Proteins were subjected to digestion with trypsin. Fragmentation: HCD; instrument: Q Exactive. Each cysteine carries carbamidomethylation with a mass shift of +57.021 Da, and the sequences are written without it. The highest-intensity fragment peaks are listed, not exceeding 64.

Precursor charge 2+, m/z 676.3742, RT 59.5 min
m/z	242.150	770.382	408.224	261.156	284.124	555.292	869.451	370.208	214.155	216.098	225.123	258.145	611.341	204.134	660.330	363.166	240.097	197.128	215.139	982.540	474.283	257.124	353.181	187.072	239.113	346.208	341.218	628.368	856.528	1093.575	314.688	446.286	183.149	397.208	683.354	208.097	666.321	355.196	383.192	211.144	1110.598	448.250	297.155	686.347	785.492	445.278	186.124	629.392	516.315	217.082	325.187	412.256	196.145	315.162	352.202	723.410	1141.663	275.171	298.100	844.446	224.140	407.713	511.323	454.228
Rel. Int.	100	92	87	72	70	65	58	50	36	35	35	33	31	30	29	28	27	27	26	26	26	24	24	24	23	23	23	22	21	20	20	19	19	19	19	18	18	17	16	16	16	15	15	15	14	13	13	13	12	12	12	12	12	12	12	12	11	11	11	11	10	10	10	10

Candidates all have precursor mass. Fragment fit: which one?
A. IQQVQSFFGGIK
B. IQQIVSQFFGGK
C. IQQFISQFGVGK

B fits best. The matched b and y ions number 4 for A, 11 for B and 5 for C.

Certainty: very high
Peak labels:
- y2-H2O, 186.124
- y2, 204.134
- a2, 214.155
- int SQ, 216.098
- b2-H2O, 224.140
- b2-NH3, 225.123
- b2, 242.150
- int QQ, 257.124
- y3, 261.156
- int QIV, 341.218
- b3-H2O, 352.202
- b3-NH3, 353.181
- int SQF, 363.166
- b3, 370.208
- y4, 408.224
- y5, 555.292
- y6-NH3, 666.321
- y6, 683.354
- y7, 770.382
- y8, 869.451
- y9, 982.540
- y10-NH3, 1093.575
- y10, 1110.598
Probable second peptide in the scan: LPADVAGVLAVAQK (2+, m/z 676.40): b2 211.144, y2 275.171, y3 346.208, b4 397.208, y4 445.278, y5 516.315, y8 785.492, y9 856.528, y12 1141.663